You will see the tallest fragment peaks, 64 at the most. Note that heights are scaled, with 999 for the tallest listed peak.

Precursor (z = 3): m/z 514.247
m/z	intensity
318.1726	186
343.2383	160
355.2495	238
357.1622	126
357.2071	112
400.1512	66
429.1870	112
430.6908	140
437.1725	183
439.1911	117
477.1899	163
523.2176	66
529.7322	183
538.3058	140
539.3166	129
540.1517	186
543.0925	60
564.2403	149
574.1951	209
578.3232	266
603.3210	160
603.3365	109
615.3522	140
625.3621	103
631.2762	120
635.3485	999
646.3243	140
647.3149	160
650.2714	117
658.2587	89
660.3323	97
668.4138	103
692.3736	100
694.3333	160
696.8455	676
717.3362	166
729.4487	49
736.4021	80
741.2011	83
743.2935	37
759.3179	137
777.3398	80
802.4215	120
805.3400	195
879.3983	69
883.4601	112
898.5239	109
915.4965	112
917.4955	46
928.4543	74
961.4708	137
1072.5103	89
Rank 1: EHMPYFTPSYLR
Probability: 90%
Modifications: none | Molecular formula: C72H101N17O19S | Calculated monoisotopic mass: 1539.7180 Da | Bond coverage: 4 of 11 | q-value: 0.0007 | Species: Caulobacter vibrioides | Order not fixed by the main ion series: E1-Y5, S9-R12
What each peak is: y4 at 538.3058, y5 at 635.3485, y6 at 736.4021, y7 at 883.4601, b5 at 658.2587, b6 at 805.3400, b4-H2O at 477.1899, a6 at 777.3398

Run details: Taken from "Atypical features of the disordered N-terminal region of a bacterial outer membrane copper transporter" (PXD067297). Species sampled: Caulobacter vibrioides NA1000. Experimental condition: strain: NA1000; medium: PYE. Proteins were subjected to digestion with trypsin. Run on timsTOF Pro.